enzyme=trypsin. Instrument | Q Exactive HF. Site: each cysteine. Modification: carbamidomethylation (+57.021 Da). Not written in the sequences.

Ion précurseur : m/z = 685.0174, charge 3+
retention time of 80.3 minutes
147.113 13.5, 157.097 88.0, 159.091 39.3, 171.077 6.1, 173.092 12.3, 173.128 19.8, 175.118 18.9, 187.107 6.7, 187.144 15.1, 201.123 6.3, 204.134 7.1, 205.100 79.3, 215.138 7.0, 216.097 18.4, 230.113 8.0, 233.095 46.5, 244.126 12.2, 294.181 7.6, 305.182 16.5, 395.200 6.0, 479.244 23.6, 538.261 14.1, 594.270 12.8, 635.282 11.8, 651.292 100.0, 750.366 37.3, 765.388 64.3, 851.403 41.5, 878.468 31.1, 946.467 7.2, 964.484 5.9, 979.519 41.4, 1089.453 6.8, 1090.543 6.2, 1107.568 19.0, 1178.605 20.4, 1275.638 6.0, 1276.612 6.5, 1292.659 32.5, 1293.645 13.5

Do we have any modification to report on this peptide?
Yes. On the peptide: methylation on E15.

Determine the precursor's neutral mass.
Result 2052.030 Da; calc: (m/z − 1.00728) × 3.

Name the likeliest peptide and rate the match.
TMATIDKNAQTLLNE[Methyl]YGR (90%)

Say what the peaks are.
173.092 [internal-AT], 175.118 [y1], 187.144 [internal-TI-CO], 205.100 [a2], 215.138 [internal-TI], 230.113 [internal-QT], 233.095 [b2], 395.200 [y3], 538.261 [y4], 635.282 [y5-NH3], 765.388 [y6], 878.468 [y7], 946.467 [b9], 979.519 [y8], 1090.543 [y9-NH3], 1107.568 [y9], 1178.605 [y10], 1275.638 [y11-NH3], 1292.659 [y11]

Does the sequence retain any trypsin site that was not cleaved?
1 in total, after K7.

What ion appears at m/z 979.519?
Peak at m/z 979.519, assigned y8: the last 8 residues (TLLNEYGR), charge 1+.

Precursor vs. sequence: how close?
With a calculated m/z of 685.0176, the error comes to -0.3 ppm.